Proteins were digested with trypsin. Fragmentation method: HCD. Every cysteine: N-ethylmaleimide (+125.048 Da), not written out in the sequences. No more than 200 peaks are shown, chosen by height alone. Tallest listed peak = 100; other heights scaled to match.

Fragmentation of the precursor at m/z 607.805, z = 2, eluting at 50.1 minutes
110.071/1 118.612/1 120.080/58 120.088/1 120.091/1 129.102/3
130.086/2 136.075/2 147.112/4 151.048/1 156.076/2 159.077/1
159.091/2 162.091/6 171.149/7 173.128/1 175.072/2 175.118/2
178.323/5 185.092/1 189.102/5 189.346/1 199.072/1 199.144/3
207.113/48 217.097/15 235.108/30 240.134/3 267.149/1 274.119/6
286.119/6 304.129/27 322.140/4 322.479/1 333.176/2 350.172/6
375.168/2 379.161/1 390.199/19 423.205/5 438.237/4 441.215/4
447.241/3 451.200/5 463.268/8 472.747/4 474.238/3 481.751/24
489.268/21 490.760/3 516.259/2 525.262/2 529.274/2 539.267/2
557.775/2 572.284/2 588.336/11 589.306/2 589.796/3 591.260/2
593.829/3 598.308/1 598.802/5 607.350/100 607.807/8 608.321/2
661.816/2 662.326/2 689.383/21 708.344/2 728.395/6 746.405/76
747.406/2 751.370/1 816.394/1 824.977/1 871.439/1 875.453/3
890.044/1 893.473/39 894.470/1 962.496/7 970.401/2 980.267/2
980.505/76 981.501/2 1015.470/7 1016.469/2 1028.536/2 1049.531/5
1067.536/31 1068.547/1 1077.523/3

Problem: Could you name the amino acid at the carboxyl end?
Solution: Lysine, i.e. K.

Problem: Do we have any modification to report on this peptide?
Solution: None.

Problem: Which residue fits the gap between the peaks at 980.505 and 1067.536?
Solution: gap=87.031; residue=serine (S); residue mass=87.032

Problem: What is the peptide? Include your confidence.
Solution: FSSFGTVVGGEK, probability 99%

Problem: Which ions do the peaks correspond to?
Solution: 120.080 is F immonium, 129.102 is y1-H2O, 130.086 is y1-NH3, 147.112 is y1, 159.077 is int. GT, 171.149 is int. VV-CO, 175.072 is int. SS, 199.144 is int. VV, 207.113 is a2, 217.097 is b2-H2O, 235.108 is b2, 304.129 is b3-H2O, 322.140 is b3, 333.176 is y3, 379.161 is int. SSFG, 390.199 is y4, 438.237 is y9-H2O(2+), 447.241 is y9(2+), 451.200 is b4-H2O, 481.751 is y10-H2O(2+), 489.268 is y5, 490.760 is y10(2+), 525.262 is y11-H2O(2+), 588.336 is y6, 598.802 is p-H2O(2+), 607.807 is p(2+), 689.383 is y7, 728.395 is y8-H2O, 746.405 is y8, 747.406 is y8 13C, 893.473 is y9, 894.470 is y9 13C, 962.496 is y10-H2O, 980.505 is y10, 981.501 is y10 13C, 1049.531 is y11-H2O, 1067.536 is y11, 1068.547 is y11 13C

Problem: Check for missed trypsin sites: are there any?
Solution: No.

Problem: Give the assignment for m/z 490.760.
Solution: m/z 490.760 is identified as y10(2+), representing the last 10 residues (SFGTVVGGEK), charge 2+.